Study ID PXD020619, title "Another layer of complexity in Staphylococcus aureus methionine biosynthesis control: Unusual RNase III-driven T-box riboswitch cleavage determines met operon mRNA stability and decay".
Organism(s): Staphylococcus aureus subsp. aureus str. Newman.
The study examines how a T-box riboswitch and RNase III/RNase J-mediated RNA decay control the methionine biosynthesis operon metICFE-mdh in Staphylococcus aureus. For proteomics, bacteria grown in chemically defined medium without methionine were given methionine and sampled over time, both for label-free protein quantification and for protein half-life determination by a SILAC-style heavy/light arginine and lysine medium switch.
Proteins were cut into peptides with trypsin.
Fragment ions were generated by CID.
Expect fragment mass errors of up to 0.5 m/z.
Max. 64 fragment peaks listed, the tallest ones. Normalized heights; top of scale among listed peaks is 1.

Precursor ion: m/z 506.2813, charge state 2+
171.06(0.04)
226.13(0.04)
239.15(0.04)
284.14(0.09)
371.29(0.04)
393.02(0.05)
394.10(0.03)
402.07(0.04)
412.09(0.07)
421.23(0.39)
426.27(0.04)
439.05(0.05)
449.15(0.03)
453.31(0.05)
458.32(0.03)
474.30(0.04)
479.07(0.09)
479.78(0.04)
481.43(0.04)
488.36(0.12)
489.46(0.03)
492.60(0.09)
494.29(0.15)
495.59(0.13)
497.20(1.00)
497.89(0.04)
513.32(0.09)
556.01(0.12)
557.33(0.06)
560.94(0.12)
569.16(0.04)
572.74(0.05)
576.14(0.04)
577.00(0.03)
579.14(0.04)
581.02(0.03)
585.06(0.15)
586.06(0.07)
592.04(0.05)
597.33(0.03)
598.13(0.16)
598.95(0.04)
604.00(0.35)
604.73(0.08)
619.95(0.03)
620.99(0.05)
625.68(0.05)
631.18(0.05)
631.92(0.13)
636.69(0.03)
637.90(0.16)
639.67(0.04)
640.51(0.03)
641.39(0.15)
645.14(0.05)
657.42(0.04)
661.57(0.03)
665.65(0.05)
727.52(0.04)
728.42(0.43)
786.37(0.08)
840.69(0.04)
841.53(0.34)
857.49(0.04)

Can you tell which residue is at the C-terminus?
K, lysine.

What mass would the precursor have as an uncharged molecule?
M = (m/z − 1.00728) × 2 = 1010.548 Da.

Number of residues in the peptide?
It has 10 residues.

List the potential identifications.
GILSQSAEAK(+8) - 99%

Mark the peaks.
b2 = 171.06 | y2 = 226.13 | b3 = 284.14 | b4 = 371.29 | y8²⁺ = 421.23 | y4 = 426.27 | precursor-H2O²⁺ = 497.20 | y5 = 513.32 | y6 = 641.39 | b7 = 657.42 | y7 = 728.42 | b8 = 786.37 | y8 = 841.53 | b9 = 857.49

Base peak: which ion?
m/z 497.20 corresponds to precursor-H2O²⁺, i.e. the whole peptide after loss of water.

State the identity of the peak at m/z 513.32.
The ion y5 accounts for m/z 513.32: the last 5 residues (SAEAK), charge 1+.

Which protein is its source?
Aspartate transaminase (NWMN_1871, A0A0H3K9C1), residues 35 to 44.

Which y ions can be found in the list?
y2, y4, y5, y6, y7 and y8.